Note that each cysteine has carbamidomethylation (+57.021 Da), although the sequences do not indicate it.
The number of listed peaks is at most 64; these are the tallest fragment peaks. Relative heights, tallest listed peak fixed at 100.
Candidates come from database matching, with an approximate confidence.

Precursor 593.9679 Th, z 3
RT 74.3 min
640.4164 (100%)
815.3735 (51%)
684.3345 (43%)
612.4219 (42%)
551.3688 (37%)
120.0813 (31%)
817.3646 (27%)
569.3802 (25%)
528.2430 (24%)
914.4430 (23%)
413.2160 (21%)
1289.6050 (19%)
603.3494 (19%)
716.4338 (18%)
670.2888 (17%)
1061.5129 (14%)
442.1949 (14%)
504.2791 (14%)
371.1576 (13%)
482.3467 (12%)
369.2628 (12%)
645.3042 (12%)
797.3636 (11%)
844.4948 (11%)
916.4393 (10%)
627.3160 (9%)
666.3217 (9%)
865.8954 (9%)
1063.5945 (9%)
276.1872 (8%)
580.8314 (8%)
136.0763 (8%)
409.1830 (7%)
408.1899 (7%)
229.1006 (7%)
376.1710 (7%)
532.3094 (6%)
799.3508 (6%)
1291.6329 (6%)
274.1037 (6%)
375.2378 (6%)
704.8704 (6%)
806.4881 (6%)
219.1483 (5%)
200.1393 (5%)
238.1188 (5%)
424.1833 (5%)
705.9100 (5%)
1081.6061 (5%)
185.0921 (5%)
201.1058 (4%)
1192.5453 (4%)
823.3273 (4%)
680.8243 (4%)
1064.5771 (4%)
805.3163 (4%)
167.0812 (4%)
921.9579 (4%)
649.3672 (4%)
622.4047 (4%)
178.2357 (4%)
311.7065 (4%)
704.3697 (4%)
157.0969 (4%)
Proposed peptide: NAESNGSYLQLVEISR
Certainty: 0.90
Formula: C75H122N22O28
Monoisotopic mass: 1778.8799 Da
Cleavages seen: 6 of 15
Taxon: Bos taurus
Neutral mass: 1778.882 Da
Specificity: one end was not made by the enzyme
Stretches of unproven order: N1-Y8, I14-R16
Assigned peaks: 136.08 (imm. Y); 375.24 (y3+); 504.28 (y4+); 603.35 (y5+); 716.43 (y6+); 805.32 (b8-H2O+); 823.33 (b8+); 844.49 (y7+)

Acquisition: The sample derives from Mus musculus. Proteolysis was carried out with trypsin. The instrument in this experiment was Orbitrap Fusion Lumos; ions were fragmented by HCD.